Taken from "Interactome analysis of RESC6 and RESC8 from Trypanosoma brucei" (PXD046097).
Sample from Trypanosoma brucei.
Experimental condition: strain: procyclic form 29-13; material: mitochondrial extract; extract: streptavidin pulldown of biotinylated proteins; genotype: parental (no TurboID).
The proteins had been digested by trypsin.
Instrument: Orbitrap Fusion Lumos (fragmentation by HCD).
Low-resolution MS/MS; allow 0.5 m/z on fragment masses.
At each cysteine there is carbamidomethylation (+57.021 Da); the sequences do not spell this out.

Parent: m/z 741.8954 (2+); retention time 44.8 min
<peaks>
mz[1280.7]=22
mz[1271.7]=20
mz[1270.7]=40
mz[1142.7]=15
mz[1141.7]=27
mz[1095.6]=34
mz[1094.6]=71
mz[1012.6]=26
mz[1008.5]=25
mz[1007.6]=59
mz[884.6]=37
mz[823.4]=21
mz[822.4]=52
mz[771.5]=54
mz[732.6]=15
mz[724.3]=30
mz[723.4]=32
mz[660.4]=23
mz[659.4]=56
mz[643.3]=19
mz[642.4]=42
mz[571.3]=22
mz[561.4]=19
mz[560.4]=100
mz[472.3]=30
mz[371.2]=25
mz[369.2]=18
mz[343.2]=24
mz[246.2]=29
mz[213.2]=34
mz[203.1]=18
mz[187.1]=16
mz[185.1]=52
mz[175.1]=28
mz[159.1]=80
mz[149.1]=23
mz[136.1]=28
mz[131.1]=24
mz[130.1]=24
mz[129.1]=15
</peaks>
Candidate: LVEEQLEAVEAPR - high
Calculated mass: 1481.7726 Da | Error: +2.5 ppm | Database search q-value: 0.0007 | Organism: Trypanosoma brucei | Observed mass: 1481.776 Da
Peak identities: 175.1: y1, 185.1: a2, 213.2: b2, 343.2: y3, 472.3: y4, 571.3: y5 or a5, 642.4: y6, 643.3: y6 isotope, 771.5: y7, 884.6: y8, 1012.6: y9, 1141.7: y10, 1142.7: y10 isotope, 1270.7: y11, 1271.7: y11 isotope